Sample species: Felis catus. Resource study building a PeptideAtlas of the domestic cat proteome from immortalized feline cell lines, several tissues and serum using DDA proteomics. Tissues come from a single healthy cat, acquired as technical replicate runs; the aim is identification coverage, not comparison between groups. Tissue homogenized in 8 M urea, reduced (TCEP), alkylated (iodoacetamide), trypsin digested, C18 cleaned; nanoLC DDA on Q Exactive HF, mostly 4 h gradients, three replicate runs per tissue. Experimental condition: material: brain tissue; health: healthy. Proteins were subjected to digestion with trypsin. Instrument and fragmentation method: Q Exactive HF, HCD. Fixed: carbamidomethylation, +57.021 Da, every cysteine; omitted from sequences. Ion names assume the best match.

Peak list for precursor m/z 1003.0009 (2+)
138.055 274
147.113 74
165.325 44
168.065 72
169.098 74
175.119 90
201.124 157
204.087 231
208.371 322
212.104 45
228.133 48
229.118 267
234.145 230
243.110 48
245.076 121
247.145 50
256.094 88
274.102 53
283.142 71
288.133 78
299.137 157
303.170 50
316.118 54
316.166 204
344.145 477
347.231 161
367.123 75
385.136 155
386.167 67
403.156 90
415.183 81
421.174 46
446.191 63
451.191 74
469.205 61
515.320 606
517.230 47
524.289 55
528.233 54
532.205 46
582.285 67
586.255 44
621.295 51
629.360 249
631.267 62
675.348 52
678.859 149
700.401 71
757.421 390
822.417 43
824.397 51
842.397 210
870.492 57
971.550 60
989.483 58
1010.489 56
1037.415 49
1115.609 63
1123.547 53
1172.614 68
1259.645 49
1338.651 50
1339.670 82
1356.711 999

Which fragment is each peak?
y1 at 147.113, y2 at 234.145, y3 at 347.231, y5 at 515.320, y6 at 629.360, y7 at 700.401, y8 at 757.421, y9 at 870.492, y10 at 971.550, y12 at 1115.609, y13 at 1172.614, y14 at 1259.645, y15 at 1356.711, y15++ at 678.859, b2 at 229.118, b3 at 344.145, b4 at 415.183, y15-NH3 at 1339.670, y18-H2O++ at 822.417, b6-H2O at 631.267, a2 at 201.124, int PA at 169.098, int NP at 212.104, int GAN at 243.110, int ED at 245.076, int DAS-H2O at 256.094, int DAS at 274.102, int ANP at 283.142, int PSGG at 299.137, int PSGGS at 386.167, int DASF at 421.174

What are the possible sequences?
VEDASFPSGGSTIGANPALSK
Assignment confidence: 99%